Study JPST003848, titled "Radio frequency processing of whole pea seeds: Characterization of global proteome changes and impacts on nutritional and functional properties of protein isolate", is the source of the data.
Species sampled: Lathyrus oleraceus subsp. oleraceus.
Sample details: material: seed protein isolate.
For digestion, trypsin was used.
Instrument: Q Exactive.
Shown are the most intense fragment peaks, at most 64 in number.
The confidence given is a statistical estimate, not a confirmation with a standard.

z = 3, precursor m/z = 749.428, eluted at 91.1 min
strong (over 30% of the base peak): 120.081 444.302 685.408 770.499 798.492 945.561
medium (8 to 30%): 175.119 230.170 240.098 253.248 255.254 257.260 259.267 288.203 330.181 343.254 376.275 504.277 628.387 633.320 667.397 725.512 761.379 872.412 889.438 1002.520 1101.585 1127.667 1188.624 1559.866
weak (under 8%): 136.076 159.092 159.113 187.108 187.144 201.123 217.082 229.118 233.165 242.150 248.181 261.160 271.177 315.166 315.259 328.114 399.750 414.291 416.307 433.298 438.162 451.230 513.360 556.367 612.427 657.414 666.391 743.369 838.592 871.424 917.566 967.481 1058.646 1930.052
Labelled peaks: 175.119 is y1 +R | 288.203 is y2 +I | 504.277 is y4 +SE | 633.320 is y5 +E | 761.379 is y6 +Q | 889.438 is y7 +Q | 1002.520 is y8 +L | 1101.585 is y9 +V | 1188.624 is y10 +S | 343.254 is b1 +[TMT6plex]-L | 444.302 is b2 +T | 628.387 is b4 +PS | 685.408 is b5 +G | 798.492 is b6 +L | 945.561 is b7 +F | 1058.646 is b8 +L | 271.177 is y2-NH3 | 743.369 is y6-H2O | 871.424 is y7-H2O | 872.412 is y7-NH3 | 667.397 is b5-H2O | 1127.667 is b9-H2O | 315.259 is a1 | 416.307 is a2 | 513.360 is a3 | 657.414 is a5 | 770.499 is a6 | 917.566 is a7 | 159.113 is SV-CO internal | 187.108 is SV internal | 201.123 is LS internal | 217.082 is ES internal | 233.165 is LF-CO internal | 242.150 is LQ internal | 261.160 is LF internal | 120.081 is imm(F) | 230.170 is whole tag
Sequence: [TMT6plex]-LTPSGLFLSVLQQESEIR
Match confidence: almost certain
Alternatives: none in contention
Modifications: a TMT 6/10/11-plex tag on the N-terminus; Chemical formula: C98[13C]4H169N24[15N]O31; Bond coverage: 15 of 17; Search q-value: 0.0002; From protein: ARM repeat superfamily protein (KIW84_075582, A0A9D4VX26); Protein positions: 404-421; Taxon: Pisum sativum; Neutral mass: 2245.262 Da; Residues the ladder does not order: P3-S4, S15-E16